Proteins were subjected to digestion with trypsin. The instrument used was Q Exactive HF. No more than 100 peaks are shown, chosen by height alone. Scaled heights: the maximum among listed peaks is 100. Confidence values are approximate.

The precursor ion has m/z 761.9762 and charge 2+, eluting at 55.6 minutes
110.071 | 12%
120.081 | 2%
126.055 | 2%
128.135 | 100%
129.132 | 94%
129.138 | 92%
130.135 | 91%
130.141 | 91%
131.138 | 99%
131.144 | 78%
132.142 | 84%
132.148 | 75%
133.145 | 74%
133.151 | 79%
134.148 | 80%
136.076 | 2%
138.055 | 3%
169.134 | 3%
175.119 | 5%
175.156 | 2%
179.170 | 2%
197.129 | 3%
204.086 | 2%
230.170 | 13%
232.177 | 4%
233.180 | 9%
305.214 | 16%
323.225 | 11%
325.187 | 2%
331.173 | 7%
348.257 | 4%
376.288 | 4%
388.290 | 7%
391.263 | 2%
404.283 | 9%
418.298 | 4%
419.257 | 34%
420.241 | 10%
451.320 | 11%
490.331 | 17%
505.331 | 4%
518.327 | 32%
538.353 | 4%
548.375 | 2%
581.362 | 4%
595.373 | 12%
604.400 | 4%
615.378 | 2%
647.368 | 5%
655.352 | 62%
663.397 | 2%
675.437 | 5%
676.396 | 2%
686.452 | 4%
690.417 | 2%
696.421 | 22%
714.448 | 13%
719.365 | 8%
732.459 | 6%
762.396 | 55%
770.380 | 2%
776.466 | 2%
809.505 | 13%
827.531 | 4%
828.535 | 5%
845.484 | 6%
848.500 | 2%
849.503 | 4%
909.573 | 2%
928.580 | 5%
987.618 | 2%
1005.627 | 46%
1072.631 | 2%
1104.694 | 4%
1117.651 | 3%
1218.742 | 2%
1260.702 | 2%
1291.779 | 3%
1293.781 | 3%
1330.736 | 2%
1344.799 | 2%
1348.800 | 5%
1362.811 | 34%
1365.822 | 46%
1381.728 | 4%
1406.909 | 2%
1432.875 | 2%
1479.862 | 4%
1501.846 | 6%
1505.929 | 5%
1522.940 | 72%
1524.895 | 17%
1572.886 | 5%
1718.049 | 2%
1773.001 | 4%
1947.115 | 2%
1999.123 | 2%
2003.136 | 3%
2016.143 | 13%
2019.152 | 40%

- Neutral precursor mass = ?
  By the relation M = (m/z − 1.00728) × 2, M is 1521.938 Da.

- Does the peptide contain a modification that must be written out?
  Yes, it bears a TMTpro tag on the N-terminus and a TMTpro tag on K9.

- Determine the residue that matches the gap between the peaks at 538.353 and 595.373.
  The interval measures 57.020 and matches glycine (G), residue mass 57.021.

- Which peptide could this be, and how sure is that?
  #1 (tmtpro)-NVPVITGSK(tmtpro) (99%)

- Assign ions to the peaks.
  451.320: y1 +K(tmtpro), 538.353: y2 +S, 595.373: y3 +G, 696.421: y4 +T, 809.505: y5 +I, 1005.627: y7 +PV, 1104.694: y8 +V, 419.257: b1 +(tmtpro)-N, 518.327: b2 +V, 615.378: b3 +P, 714.448: b4 +V, 827.531: b5 +I, 928.580: b6 +T, 1072.631: b8 +GS, 987.618: y7-H2O, 391.263: a1, 490.331: a2, 686.452: a4, 1522.940: parent, 305.214: whole tag, 128.135: reporter, 129.132: reporter, 129.138: reporter, 130.135: reporter, 130.141: reporter, 131.138: reporter, 131.144: reporter, 132.142: reporter, 132.148: reporter, 133.145: reporter, 133.151: reporter, 134.148: reporter

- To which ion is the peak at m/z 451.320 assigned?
  m/z 451.320 = y1; the last residue (K), charge 1+.

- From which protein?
  Prohibitin 1 (Phb1, P67779), residues 75 to 83.

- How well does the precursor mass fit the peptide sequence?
  We calculate m/z 761.9761, so the error is +0.2 ppm.

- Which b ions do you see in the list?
  b1, b2, b3, b4, b5, b6 and b8.